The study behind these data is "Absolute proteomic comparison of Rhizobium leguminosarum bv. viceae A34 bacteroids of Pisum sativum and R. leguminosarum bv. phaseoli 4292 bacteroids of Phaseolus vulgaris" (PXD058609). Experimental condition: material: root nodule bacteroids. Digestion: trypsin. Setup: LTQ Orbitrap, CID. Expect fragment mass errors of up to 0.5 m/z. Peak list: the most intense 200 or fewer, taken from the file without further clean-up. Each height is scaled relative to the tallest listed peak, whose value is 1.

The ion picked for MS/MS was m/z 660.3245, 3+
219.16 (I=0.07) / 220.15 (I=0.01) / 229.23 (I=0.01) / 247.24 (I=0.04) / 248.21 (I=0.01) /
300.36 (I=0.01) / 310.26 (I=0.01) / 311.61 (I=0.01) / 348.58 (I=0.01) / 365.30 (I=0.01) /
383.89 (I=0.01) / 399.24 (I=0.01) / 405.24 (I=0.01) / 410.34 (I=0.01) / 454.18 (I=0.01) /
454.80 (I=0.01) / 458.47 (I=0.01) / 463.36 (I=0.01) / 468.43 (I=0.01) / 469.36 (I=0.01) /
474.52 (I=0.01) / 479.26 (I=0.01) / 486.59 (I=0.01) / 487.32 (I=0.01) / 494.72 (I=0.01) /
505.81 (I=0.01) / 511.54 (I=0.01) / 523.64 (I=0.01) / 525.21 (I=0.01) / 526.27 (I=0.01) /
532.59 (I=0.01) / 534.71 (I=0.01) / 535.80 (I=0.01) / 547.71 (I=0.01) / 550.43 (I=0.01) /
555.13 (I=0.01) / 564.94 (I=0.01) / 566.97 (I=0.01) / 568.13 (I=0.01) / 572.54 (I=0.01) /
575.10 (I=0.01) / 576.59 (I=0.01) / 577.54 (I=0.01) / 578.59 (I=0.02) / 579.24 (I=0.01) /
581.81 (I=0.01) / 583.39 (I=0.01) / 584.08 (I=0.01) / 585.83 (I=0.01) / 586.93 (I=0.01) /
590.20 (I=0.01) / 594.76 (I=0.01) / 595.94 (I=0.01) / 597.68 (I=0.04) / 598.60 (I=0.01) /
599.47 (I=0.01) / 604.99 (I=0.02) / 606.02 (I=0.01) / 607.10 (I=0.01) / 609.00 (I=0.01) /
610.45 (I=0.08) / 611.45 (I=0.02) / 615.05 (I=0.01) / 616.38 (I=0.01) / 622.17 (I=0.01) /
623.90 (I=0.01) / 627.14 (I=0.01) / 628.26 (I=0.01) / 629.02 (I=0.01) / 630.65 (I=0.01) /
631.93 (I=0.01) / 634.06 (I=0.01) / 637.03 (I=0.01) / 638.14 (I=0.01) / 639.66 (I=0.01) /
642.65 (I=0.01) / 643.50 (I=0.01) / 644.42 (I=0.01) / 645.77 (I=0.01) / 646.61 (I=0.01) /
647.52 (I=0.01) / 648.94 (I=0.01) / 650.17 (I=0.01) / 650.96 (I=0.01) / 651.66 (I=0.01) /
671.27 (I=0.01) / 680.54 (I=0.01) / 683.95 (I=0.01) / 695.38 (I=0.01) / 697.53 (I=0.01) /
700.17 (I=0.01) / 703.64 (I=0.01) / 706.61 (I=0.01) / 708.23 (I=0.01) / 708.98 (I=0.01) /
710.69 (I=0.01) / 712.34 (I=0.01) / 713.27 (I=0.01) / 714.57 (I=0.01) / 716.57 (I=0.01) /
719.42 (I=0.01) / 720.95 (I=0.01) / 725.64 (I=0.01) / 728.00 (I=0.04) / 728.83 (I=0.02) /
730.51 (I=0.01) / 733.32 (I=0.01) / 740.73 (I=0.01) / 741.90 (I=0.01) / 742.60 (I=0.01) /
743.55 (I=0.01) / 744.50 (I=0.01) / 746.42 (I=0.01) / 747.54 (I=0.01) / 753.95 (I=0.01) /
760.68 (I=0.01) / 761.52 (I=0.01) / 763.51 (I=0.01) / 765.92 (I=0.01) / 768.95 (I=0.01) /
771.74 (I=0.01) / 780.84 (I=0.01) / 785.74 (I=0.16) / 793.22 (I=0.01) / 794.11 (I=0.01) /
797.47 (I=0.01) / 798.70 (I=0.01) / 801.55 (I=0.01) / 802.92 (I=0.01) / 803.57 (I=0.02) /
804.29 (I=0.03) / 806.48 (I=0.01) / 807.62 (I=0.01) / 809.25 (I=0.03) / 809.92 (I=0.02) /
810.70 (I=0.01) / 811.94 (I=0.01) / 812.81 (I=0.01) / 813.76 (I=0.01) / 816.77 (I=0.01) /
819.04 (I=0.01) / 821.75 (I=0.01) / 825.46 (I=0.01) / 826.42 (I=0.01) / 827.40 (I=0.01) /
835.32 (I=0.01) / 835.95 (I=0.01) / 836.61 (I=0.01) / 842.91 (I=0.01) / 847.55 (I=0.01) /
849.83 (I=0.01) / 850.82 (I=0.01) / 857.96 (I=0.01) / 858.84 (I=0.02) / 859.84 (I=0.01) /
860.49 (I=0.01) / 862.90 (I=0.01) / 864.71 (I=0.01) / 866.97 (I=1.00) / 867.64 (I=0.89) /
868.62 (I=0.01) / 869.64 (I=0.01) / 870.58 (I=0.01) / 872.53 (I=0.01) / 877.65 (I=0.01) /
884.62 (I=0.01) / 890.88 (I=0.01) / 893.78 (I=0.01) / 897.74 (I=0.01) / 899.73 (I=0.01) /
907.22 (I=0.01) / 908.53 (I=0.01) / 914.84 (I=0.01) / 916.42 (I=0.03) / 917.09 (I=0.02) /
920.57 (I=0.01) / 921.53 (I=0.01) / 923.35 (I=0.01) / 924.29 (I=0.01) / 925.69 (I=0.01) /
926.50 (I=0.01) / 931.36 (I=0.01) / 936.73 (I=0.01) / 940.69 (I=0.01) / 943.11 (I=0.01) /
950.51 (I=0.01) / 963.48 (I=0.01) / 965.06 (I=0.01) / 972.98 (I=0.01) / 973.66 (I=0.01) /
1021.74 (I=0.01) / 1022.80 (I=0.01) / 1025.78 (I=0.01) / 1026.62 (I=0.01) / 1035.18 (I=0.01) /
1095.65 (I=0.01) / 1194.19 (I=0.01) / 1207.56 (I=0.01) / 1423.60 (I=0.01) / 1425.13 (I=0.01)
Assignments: 597.68 y10^2, 728.00 y12^2 +NF, 785.74 y13^2 +D, 866.97 y14^2 +Y, 916.42 y15^2 +V, 247.24 b2 +FV, 219.16 a2
Peptide: FVYDNFGDIAEIREYK
Chance of being right: 99%
Mods: none; Elemental formula: C92H131N21O28; Calculated monoisotopic mass: 1977.9472 Da; Matched intensity: 42%; Cleavages seen: 5 of 15